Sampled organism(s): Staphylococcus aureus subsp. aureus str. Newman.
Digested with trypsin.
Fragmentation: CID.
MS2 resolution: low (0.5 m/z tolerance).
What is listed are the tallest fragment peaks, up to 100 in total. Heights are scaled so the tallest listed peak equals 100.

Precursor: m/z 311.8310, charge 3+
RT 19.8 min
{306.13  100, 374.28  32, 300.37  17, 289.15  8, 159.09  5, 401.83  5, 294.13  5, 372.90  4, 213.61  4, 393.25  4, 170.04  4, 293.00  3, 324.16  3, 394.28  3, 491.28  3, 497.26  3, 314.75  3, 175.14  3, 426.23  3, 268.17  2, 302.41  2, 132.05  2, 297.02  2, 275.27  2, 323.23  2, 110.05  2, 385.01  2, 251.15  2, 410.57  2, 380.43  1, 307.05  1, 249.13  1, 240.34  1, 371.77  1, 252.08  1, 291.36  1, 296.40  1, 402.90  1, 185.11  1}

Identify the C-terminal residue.
The residue is arginine (R).

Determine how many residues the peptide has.
Residue count: 7.

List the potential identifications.
1) WHLAHNR	high

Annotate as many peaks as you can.
y1 at 175.14 | y2 at 289.15 | y3 at 426.23 | y3²⁺ at 213.61 | y4 at 497.26 | y6²⁺ at 374.28 | b2 at 324.16

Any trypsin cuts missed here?
Zero missed sites.

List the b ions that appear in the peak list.
b2.

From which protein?
Aldo/keto reductase family protein (NWMN_0672, A0A0H3K7I4), residues 220 to 226.

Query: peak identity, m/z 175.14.
mz=175.14; ion=y1; description=the last residue (R), charge 1+